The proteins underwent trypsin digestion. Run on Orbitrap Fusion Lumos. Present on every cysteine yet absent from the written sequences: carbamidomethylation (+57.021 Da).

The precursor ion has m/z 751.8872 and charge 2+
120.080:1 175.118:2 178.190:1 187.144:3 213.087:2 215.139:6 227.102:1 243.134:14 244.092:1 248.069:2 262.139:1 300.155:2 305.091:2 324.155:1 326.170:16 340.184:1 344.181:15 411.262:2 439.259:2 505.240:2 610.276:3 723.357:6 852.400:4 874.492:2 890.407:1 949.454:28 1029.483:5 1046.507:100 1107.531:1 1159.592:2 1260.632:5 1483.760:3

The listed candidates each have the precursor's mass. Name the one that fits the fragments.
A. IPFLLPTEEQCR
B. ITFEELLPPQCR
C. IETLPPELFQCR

C (IETLPPELFQCR). The matched b and y ions number 1 for A, 2 for B and 10 for C.

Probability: 99%
What each peak is:
175.118  y1+
610.276  y4+
723.357  y5+
852.400  y6+
949.454  y7+
1046.507  y8+
1159.592  y9+
1260.632  y10+
243.134  b2+
344.181  b3+
1029.483  y8-NH3+
326.170  b3-H2O+
439.259  b4-H2O+
215.139  a2+
227.102  internal-PE
324.155  internal-PPE
340.184  internal-PEL
120.080  imm(F)